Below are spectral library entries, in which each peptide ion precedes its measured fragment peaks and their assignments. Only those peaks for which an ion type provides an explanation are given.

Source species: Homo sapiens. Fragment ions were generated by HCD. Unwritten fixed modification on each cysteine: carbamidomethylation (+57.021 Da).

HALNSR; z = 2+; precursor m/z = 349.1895
110.071 916 imm H
112.087 21 imm R-NH3
157.133 23 AL-CO internal
158.092 57 y1-NH3
175.118 108 y1
181.108 280 a2
185.128 20 AL internal
202.081 23 NS internal
209.102 416 b2
228.133 24 LN internal
245.123 65 y2-NH3
262.150 46 y2
299.170 16 ALN internal
304.176 101 b3-H2O
322.185 20 b3
340.184 41 precursor-H2O 2+
359.166 85 y3-NH3
376.192 82 y3
386.201 12 ALNS internal
436.230 12 b4
471.266 19 y4-H2O
472.250 48 y4-NH3
489.276 683 y4
505.249 11 b5-H2O
523.262 14 b5
542.303 33 y5-H2O
543.287 55 y5-NH3
560.313 999 y5
Conf.: very strong, 98%